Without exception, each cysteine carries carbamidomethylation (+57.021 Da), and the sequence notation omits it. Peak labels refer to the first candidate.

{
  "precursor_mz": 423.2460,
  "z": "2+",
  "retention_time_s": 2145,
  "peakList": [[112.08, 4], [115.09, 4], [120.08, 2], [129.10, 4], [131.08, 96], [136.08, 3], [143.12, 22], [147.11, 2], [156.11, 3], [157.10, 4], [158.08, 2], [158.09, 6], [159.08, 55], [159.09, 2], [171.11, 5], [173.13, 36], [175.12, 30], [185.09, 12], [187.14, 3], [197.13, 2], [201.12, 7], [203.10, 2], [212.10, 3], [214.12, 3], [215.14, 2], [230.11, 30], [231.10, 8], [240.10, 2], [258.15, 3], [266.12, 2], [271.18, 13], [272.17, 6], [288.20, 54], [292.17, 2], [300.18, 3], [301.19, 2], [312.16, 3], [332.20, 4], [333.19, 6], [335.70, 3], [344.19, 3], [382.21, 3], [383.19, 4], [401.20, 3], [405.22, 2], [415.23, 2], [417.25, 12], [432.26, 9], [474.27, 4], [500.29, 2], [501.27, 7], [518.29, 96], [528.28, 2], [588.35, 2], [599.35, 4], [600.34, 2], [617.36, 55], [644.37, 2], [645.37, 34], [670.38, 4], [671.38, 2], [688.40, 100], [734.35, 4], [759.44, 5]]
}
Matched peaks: 158.09 is y1-NH3; 173.13 is a2; 175.12 is y1; 201.12 is b2; 258.15 is b3; 271.18 is y2-NH3; 288.20 is y2; 417.25 is y3; 588.35 is y4; 645.37 is y5; 671.38 is b6
Peptide matches:
- SLGK(carb)ELR, 90%
Formula: C35H64N12O12
Precursor mass error: +0.9 ppm
Bonds covered: 5 of 6
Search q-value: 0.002
From protein: 3-oxoacyl-[acyl-carrier-protein] reductase [NADH] (fabG4, I6Y778)
Protein positions: 147-153
Organism: Mycobacterium tuberculosis
Order not shown by the fragments: S1-L2

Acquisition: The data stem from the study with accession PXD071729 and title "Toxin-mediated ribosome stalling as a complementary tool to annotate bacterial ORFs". The sample comes from Mycobacterium tuberculosis H37Rv. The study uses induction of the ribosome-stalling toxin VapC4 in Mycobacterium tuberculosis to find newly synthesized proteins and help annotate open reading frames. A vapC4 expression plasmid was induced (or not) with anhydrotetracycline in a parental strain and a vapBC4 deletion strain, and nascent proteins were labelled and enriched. The proteins underwent trypsin digestion. MS used: Orbitrap Eclipse.